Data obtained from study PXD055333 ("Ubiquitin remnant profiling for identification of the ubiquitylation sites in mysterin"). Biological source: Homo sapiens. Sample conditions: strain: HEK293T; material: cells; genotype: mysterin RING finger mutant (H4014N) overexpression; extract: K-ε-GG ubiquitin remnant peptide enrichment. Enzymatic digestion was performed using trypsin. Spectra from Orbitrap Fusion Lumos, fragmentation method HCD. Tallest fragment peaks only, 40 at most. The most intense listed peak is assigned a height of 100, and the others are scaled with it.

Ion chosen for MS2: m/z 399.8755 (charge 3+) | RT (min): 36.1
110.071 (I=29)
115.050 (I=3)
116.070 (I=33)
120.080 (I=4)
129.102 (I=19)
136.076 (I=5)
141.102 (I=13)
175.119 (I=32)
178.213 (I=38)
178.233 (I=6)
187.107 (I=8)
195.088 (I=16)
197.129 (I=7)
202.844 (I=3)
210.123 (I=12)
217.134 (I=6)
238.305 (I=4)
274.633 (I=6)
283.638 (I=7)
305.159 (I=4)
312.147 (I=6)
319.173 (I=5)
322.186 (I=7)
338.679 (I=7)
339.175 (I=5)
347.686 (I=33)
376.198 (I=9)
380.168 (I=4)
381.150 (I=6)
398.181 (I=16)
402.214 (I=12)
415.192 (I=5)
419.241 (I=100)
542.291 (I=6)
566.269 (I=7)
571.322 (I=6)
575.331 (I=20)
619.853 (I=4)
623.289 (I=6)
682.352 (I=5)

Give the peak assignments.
{"175.119": "y1 +R", "322.186": "y2 +F", "419.241": "y3 +P", "210.123": "y3(2+)", "575.331": "y5 +GV", "195.088": "b2 +HG", "381.150": "b4 +GE", "623.289": "b5 +K(+114.04)", "312.147": "b5(2+)", "305.159": "y2-NH3", "402.214": "y3-NH3", "115.050": "int. GG", "197.129": "int. VP", "110.071": "immonium H", "120.080": "immonium F"}

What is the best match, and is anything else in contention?
1) HGGEK(+114.04)GVPFR (prob. 0.99)

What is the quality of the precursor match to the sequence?
By calculation the m/z is 399.8756, which means an error of -0.3 ppm.